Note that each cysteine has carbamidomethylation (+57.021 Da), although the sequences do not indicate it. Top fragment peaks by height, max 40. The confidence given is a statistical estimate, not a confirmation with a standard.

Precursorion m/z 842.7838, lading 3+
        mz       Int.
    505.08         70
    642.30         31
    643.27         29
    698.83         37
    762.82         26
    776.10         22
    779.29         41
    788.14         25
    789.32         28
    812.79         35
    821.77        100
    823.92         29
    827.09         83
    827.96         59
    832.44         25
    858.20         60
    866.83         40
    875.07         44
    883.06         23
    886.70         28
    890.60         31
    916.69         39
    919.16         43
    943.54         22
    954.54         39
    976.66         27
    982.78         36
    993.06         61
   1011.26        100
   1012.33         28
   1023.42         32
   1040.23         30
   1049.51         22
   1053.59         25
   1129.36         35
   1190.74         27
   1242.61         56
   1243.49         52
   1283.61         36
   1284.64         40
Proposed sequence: LYDLYSFQVIPVIGEVIAGDWK isolated at M+1 - 40%
Precursor neutral mass: 2525.330 Da (M+1 peak)
Assigned peaks: 1011.26 (b18++ or y18++), 505.08 (y4+ or b4+), 1242.61 (b10+), 1243.49 (b10+ 13C), 919.16 (b16++), 698.83 (y13++), 1283.61 (y12+), 812.79 (y15++), 1129.36 (b9+), 642.30 (y12++), 788.14 (y7+), 776.10 (b13++)

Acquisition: Proteins were digested with trypsin. Fragmentation | CID. Expect fragment mass errors of up to 0.5 m/z.